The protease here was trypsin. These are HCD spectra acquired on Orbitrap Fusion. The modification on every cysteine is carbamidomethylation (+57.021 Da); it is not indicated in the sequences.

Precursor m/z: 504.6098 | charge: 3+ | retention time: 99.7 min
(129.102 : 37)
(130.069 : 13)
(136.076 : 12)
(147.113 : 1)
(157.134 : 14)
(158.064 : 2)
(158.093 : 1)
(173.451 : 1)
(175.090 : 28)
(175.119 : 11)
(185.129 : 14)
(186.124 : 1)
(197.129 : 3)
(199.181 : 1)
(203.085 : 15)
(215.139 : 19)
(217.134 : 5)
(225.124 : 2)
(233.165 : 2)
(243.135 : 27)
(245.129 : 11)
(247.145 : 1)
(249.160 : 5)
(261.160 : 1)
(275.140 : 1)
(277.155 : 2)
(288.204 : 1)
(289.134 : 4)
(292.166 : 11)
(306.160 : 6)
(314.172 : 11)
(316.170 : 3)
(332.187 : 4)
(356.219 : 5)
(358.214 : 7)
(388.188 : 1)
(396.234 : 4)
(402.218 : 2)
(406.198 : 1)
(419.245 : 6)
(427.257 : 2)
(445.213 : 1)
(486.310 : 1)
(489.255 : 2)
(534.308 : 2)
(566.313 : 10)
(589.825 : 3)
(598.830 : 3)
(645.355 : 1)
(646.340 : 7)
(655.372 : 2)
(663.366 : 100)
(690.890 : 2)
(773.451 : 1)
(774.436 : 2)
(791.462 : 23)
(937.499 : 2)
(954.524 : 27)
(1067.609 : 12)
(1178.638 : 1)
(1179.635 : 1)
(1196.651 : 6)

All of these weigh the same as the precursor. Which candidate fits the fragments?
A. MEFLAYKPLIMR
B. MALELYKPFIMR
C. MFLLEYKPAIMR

B

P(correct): 99%
Annotated peaks: 663.366 y5, 175.090 a2, 954.524 y7, 243.135 LE internal, 791.462 y6, 215.139 LE-CO internal, 203.085 b2, 185.129 AL internal, 157.134 AL-CO internal, 136.076 immonium Y, 1067.609 y8, 175.119 y1, 314.172 ALE internal, 292.166 YK internal, 245.129 PF internal, 566.313 y4, 358.214 PFI internal, 646.340 y5-NH3, 1196.651 y9, 306.160 y2, 419.245 y3, 249.160 LY-CO internal, 356.219 LEL internal, 217.134 PF-CO internal, 396.234 y6++, 332.187 y5++, 289.134 y2-NH3, 316.170 b3, 589.825 y9-H2O++, 598.830 y9++, 655.372 y10++, 534.308 y8++, 774.436 y6-NH3, 402.218 y3-NH3, 937.499 y7-NH3, 277.155 LY internal, 427.257 ALEL internal, 233.165 FI-CO internal, 489.255 PFIM internal, 225.124 LE-H2O internal, 690.890 y11++, 158.093 y1-NH3, 445.213 b4, 486.310 KPFI internal, 406.198 ELY internal, 261.160 FI internal, 1179.635 y9-NH3, 388.188 ELY-H2O internal, 1178.638 y9-H2O